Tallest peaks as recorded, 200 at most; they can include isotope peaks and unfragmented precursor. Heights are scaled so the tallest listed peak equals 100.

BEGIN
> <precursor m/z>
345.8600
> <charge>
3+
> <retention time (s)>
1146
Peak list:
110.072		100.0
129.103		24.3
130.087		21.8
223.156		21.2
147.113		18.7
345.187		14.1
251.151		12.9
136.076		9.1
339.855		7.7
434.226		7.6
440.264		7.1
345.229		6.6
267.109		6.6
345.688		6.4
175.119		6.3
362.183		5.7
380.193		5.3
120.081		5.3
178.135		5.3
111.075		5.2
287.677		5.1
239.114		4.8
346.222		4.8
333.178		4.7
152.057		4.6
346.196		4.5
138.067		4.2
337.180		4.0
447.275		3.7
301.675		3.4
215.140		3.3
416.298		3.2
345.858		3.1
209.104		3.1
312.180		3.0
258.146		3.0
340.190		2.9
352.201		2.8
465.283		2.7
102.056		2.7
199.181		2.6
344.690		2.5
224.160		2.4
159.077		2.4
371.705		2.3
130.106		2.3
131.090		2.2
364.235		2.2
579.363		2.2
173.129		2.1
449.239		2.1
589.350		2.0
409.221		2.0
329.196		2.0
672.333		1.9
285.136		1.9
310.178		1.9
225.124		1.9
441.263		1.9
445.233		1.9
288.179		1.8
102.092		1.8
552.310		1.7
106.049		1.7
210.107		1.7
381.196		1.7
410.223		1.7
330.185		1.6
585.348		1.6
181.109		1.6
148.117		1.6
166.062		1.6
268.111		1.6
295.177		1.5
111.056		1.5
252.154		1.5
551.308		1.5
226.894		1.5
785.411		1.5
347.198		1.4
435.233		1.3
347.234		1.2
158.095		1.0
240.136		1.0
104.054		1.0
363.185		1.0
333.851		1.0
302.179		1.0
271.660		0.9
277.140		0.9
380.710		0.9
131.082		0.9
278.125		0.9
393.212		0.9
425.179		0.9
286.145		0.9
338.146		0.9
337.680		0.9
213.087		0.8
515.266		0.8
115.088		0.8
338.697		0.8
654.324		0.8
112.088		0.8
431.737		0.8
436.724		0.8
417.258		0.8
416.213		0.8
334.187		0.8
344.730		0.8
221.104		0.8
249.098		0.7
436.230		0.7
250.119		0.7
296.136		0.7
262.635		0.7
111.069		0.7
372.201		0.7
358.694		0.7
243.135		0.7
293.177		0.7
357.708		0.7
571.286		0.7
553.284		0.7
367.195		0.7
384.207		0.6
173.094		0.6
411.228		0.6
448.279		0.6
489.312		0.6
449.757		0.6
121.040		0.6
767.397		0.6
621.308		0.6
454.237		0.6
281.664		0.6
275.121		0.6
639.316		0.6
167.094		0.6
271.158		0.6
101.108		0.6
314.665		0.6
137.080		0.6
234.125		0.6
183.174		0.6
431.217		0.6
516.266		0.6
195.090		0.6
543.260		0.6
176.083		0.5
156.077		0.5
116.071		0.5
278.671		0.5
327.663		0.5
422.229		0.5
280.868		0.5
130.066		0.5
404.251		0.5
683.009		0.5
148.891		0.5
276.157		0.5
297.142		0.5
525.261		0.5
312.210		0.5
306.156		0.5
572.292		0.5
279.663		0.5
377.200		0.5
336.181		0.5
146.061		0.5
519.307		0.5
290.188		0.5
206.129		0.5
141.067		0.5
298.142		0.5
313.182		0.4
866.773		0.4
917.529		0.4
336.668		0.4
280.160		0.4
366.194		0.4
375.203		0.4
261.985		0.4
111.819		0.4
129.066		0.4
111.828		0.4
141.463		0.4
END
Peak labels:
H immonium: 110.072
y1-H2O+: 129.103
y1-NH3+: 130.087
a2+: 223.156
y1+: 147.113
b2+: 251.151
parent-H2O+++: 339.855
y4+: 434.226
H immonium isotope: 111.075
TH internal: 239.114
y3+: 333.178
b4-H2O+: 447.275
b5++: 301.675
LT internal: 215.140
parent+++: 345.858
y4-NH3++: 209.104
y2-H2O+: 258.146
parent-H2O+++ isotope: 340.190
b6++: 352.201
b4+: 465.283
E immonium: 102.056
a2+ isotope: 224.160
TG internal: 159.077
b7-H2O++: 371.705
y1-H2O+ isotope: 130.106
y1-NH3+ isotope: 131.090
b3+: 364.235
y6+: 672.333
b8++: 445.233
y1+ isotope: 148.117
b2+ isotope: 252.154
y7+: 785.411
y4+ isotope: 435.233
b5++ isotope: 302.179
y5-H2O++: 277.140
b7++: 380.710
TG-CO internal: 131.082
HTG-H2O internal: 278.125
y7++: 393.212
HTGE internal: 425.179
y5++: 286.145
y6-H2O+: 654.324
y4-H2O+: 416.213
TH-H2O internal: 221.104
b8-H2O++: 436.230
HTG internal: 296.136
y5+: 571.286
y7-H2O++: 384.207
b4-H2O+ isotope: 448.279
y8++: 449.757
y3++: 167.094
K immonium: 101.108
y6-H2O++: 327.663
y2-NH3++: 130.066
y2+: 276.157
y5+ isotope: 572.292
TG-H2O internal: 141.067
y6++: 336.668
Rank 1: HILTHTGEK
Confidence in the match: high, 98%
Elemental formula: C45H74N14O14
Calculated monoisotopic mass: 1034.5509 Da
Precursor mass error: +7.0 ppm
Explained intensity: 58%
Backbone bonds with an ion: 8 of 8
Organism: Homo sapiens

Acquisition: Taxonomy: Homo sapiens. Fragmentation was done with HCD.